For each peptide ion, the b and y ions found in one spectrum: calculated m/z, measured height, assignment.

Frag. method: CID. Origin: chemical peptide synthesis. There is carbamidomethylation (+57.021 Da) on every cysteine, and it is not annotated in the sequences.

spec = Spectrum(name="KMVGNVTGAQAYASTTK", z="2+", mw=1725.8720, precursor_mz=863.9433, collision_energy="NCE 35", productMz=[1098.543, 997.495, 1368.675, 1467.744, 629.344, 741.378, 1197.611, 1291.646, 436.240, 730.392, 670.341, 1220.609, 507.277, 940.473, 1311.654, 1057.546, 1598.784, 986.509, 1378.678, 1479.726, 734.376, 869.436, 787.413, 416.233, 610.808, 1580.774, 656.331, 349.208, 646.327, 530.276, 740.367, 529.277, 599.309, 359.211, 394.210, 689.843, 260.143, 684.841, 435.222, 858.450, 248.160, 499.251], relInt=[100, 57, 33, 25, 22, 22, 21, 20, 18, 17, 16, 13, 12, 12, 11, 10, 9, 9, 8, 8, 6, 6, 5, 5, 5, 4, 4, 4, 4, 3, 3, 3, 3, 3, 2, 2, 2, 2, 1, 1, 1, 1], annotation=["y11+", "y10+", "y14+", "y15+", "b6+", "y7+", "y12+", "b13+", "y4+", "b7+", "y6+", "b12+", "y5+", "y9+", "y13+", "b11+", "y16+", "b10+", "b14+", "b15+", "y15++", "y8+", "b8+", "b4+", "b12++", "b16+", "y13++", "y3+", "b13++", "b5+", "b15++", "b11++", "y12++", "b3+", "b8++", "b14++", "b2+", "y14++", "y8++", "b9+", "y2+", "y10++"])

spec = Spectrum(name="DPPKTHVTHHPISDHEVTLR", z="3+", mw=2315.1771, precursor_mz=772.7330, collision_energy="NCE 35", productMz=[1166.616, 583.812, 1004.030, 939.982, 754.421, 724.376, 1052.556, 652.341, 889.458, 956.480, 575.791, 820.929, 488.319, 1013.516, 720.871, 781.889, 1069.564, 1150.575, 1071.540, 617.362, 869.448, 377.714, 676.341, 1303.675, 478.743, 680.860, 389.251, 539.282, 535.285, 438.235, 388.208, 876.457, 850.419, 507.262, 310.140, 309.184, 964.474, 1447.744, 1101.082, 435.227, 288.203, 1541.782, 1440.734, 270.145, 1247.628], relInt=[100, 80, 53, 42, 38, 37, 36, 35, 28, 19, 13, 12, 10, 8, 8, 8, 7, 6, 6, 5, 5, 4, 4, 4, 3, 3, 2, 2, 2, 1, 1, 1, 1, 1, 1, 1, 1, 1, 1, 1, 1, 1, 1, 1, 1], annotation=["y10+", "y10++", "y17++", "y16++", "y6+", "b13++", "y18++", "y11++", "y15++", "y8+", "b10++", "y14++", "y4+", "b9+", "y12++", "b14++", "y9+", "b10+", "b19++", "y5+", "y7+", "y6++", "b6+", "y11+", "y8++", "b12++", "y3+", "b5+", "y9++", "b4+", "b7++", "b8+", "b15++", "b9++", "b3+", "y5++", "b17++", "b13+", "y19++", "y7++", "y2+", "y13+", "y12+", "b5++", "b11+"])

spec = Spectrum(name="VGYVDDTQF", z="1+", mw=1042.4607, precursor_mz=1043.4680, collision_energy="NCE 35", productMz=[878.389, 750.330, 649.283, 534.256, 887.378, 724.315, 625.246, 419.229, 320.160, 395.193, 944.400, 510.219, 294.145], relInt=[100, 39, 30, 19, 12, 12, 8, 5, 4, 3, 2, 2, 1], annotation=["b8+", "b7+", "b6+", "b5+", "y7+", "y6+", "y5+", "b4+", "b3+", "y3+", "y8+", "y4+", "y2+"])

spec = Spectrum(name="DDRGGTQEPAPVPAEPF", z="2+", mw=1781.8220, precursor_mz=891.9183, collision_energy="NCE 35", productMz=[1223.565, 560.271, 1520.698, 859.354, 760.852, 1027.444, 924.483, 756.393, 730.311, 263.139, 1391.655, 1053.525, 809.379, 834.405, 392.182, 776.891, 827.430, 696.331, 612.286, 1396.674, 956.407, 387.162, 602.253, 660.813, 501.205, 1282.631, 1181.584, 1124.497, 1339.653, 659.340, 562.752, 1320.618, 444.184, 463.219, 514.226, 430.181, 1552.775, 1617.750], relInt=[100, 51, 31, 22, 20, 18, 16, 12, 9, 8, 7, 6, 5, 3, 2, 2, 2, 1, 1, 1, 1, 1, 1, 1, 1, 1, 1, 1, 1, 1, 1, 1, 1, 1, 1, 1, 1, 1], annotation=["b12+", "y5+", "b15+", "b8+", "b15++", "b10+", "y9+", "y7+", "b7+", "y2+", "b14+", "y10+", "b16++", "y16++", "y3+", "y15++", "y8+", "b14++", "b12++", "y14+", "b9+", "b3+", "b6+", "b13++", "b5+", "y12+", "y11+", "b11+", "y13+", "y6+", "b11++", "b13+", "b4+", "y4+", "b10++", "b8++", "y15+", "b16+"])

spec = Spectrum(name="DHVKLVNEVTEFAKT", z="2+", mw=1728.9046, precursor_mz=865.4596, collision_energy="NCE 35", productMz=[807.946, 805.930, 741.883, 1250.663, 1137.579, 1378.758, 692.409, 1482.759, 1038.510, 1264.653, 352.162, 1034.563, 706.364, 1411.722, 696.356, 739.417, 935.495, 466.266, 593.341, 632.830, 1135.611, 795.425, 253.093, 1477.826, 924.467, 480.257, 595.309, 319.198, 248.160, 689.882, 517.785, 468.251, 568.309, 1610.854, 398.216], relInt=[100, 59, 44, 39, 37, 36, 35, 34, 31, 28, 27, 21, 19, 18, 15, 13, 12, 12, 12, 12, 11, 10, 9, 9, 8, 7, 7, 3, 2, 2, 2, 1, 1, 1, 1], annotation=["y14++", "b14++", "b13++", "y11+", "y10+", "y12+", "b6+", "b13+", "y9+", "b11+", "b3+", "b9+", "b12++", "b12+", "y6+", "y13++", "b8+", "y4+", "b5+", "b11++", "b10+", "y7+", "b2+", "y13+", "y8+", "b4+", "y5+", "y3+", "y2+", "y12++", "b9++", "b8++", "b10++", "b14+", "y7++"])

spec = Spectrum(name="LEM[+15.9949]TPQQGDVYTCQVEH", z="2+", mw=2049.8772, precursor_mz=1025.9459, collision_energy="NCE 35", productMz=[1560.675, 936.388, 780.841, 1207.505, 773.325, 904.883, 1115.504, 1278.567, 831.365, 672.277, 1035.456, 1150.483, 844.387, 1335.563, 1016.435, 491.217, 1661.722, 1895.815, 716.328, 1766.772, 512.246, 1379.615, 1667.704, 901.408, 390.169, 1463.622, 1539.645, 384.188, 969.404, 668.285, 732.315, 518.232, 588.270], relInt=[100, 78, 75, 65, 52, 44, 26, 22, 22, 19, 18, 15, 14, 14, 13, 13, 12, 7, 7, 7, 6, 5, 4, 4, 4, 4, 4, 3, 3, 2, 1, 1, 1], annotation=["y13+", "y7+", "y13++", "y10+", "y6+", "y15++", "b10+", "b11+", "y14++", "y5+", "y8+", "y9+", "b7+", "y11+", "b9+", "b4+", "y14+", "b16+", "b6+", "b15+", "y4+", "b12+", "b14+", "b8+", "b3+", "y12+", "b13+", "y3+", "y16++", "y11++", "y12++", "y8++", "b5+"])

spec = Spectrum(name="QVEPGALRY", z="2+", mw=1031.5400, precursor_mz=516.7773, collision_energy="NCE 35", productMz=[338.692, 676.378, 451.266, 805.420, 357.177, 338.182, 579.325, 426.240, 228.134, 182.081, 403.214, 522.303, 851.473, 695.372, 454.230, 582.288, 290.166, 904.489, 511.251], relInt=[100, 57, 25, 19, 13, 9, 9, 8, 8, 7, 5, 3, 3, 1, 1, 1, 1, 1, 1], annotation=["y6++", "y6+", "y3+", "y7+", "b3+", "y2+", "y5+", "b8++", "b2+", "y1+", "y7++", "y4+", "b8+", "b7+", "b4+", "b6+", "y5++", "y8+", "b5+"])

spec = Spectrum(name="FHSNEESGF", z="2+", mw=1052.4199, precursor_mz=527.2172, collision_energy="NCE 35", productMz=[744.295, 888.348, 831.327, 223.108, 166.086, 310.140, 615.252, 444.678, 439.182, 486.210, 285.135, 769.300, 372.167, 416.167, 568.225, 906.359, 682.268, 453.683, 308.130], relInt=[100, 97, 81, 50, 50, 47, 34, 20, 18, 9, 7, 5, 4, 3, 3, 2, 2, 2, 1], annotation=["b6+", "b8+", "b7+", "y2+", "y1+", "y3+", "b5+", "b8++", "y4+", "b4+", "b2+", "y7+", "b3+", "b7++", "y5+", "y8+", "y6+", "y8++", "b5++"])

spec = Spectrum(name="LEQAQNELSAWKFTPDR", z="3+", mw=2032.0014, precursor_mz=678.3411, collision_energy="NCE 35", productMz=[895.945, 831.915, 796.397, 732.367, 554.283, 635.315, 243.134, 371.193, 610.825, 442.230, 960.466, 382.208, 570.288, 510.767, 387.199, 488.246, 475.248, 1270.606, 244.627, 763.410, 813.374, 1013.490, 926.458, 773.388, 318.161, 949.489, 1107.558, 1084.527, 1020.526, 684.331], relInt=[100, 66, 32, 31, 17, 14, 11, 9, 9, 7, 7, 6, 6, 6, 5, 4, 4, 2, 2, 1, 1, 1, 1, 1, 1, 1, 1, 1, 1, 1], annotation=["y15++", "y14++", "y13++", "y12++", "y9++", "y5+", "b2+", "b3+", "y10++", "b4+", "y16++", "y6++", "b5+", "y8++", "y3+", "y4+", "y7++", "b11+", "y4++", "y6+", "b7+", "b9+", "b8+", "b13++", "y5++", "y7+", "y9+", "b10+", "y8+", "b6+"])

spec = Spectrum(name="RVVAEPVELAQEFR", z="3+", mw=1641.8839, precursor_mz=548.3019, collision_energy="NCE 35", productMz=[532.809, 497.290, 579.289, 661.359, 650.326, 440.748, 734.893, 322.187, 446.730, 880.489, 892.452, 451.230, 555.325, 751.446, 376.227, 326.692, 763.410, 596.838, 382.208, 325.666, 652.378, 175.119, 993.573, 426.282, 290.148, 1064.610, 496.264, 609.312, 355.245, 694.364, 991.521, 1088.573, 226.119, 256.177, 544.790, 1192.668], relInt=[100, 80, 51, 49, 44, 32, 26, 23, 23, 22, 21, 20, 20, 19, 18, 17, 16, 14, 14, 8, 6, 4, 4, 3, 2, 2, 2, 1, 1, 1, 1, 1, 1, 1, 1, 1], annotation=["b10++", "b9++", "y4+", "b12++", "y5+", "b8++", "b13++", "y2+", "y7++", "b8+", "y7+", "y3+", "b5+", "b7+", "b7++", "b6++", "y6+", "b11++", "y6++", "y5++", "b6+", "y1+", "b9+", "b4+", "y4++", "b10+", "y8++", "y10++", "b3+", "y12++", "y8+", "y9+", "y3++", "b2+", "y9++", "b11+"])